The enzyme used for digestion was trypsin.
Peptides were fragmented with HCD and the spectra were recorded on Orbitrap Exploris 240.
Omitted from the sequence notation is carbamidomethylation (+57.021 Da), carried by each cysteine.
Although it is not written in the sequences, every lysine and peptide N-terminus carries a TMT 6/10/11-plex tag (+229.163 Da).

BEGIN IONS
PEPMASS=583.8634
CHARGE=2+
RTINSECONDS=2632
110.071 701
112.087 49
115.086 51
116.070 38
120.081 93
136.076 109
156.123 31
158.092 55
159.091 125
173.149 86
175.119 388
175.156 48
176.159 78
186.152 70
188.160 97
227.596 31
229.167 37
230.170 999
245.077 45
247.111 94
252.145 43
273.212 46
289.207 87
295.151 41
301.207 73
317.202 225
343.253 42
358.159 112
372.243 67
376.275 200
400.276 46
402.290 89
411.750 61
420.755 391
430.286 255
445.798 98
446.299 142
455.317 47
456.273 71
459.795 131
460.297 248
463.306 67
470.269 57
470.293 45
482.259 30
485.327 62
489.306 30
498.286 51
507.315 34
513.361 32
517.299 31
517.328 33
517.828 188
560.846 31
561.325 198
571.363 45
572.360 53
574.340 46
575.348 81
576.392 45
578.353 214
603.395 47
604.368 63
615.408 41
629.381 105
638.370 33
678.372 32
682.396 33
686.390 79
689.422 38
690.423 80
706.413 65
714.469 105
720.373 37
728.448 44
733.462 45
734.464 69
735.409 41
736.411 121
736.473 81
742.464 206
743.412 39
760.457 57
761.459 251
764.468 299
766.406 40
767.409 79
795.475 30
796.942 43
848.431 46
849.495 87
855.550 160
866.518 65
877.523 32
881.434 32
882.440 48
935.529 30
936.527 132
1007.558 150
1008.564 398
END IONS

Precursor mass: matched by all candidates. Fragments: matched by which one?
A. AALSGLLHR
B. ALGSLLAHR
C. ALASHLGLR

A (AALSGLLHR). The b and y ion matches total 11 for A, 4 for B and 7 for C.

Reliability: 99%
Labelled peaks: 110.071 is imm(H) | 112.087 is imm(R-NH3) | 158.092 is y1-NH3 | 175.119 is y1 | 230.170 is tag ion | 273.212 is a1 | 295.151 is y2-NH3 | 301.207 is b1 | 372.243 is b2 | 485.327 is b3 | 572.360 is b4 | 575.348 is precursor-NH3++ | 629.381 is b5 | 682.396 is y6 | 714.469 is a6 | 742.464 is b6 | 795.475 is y7 | 849.495 is y8-NH3 | 855.550 is b7 | 866.518 is y8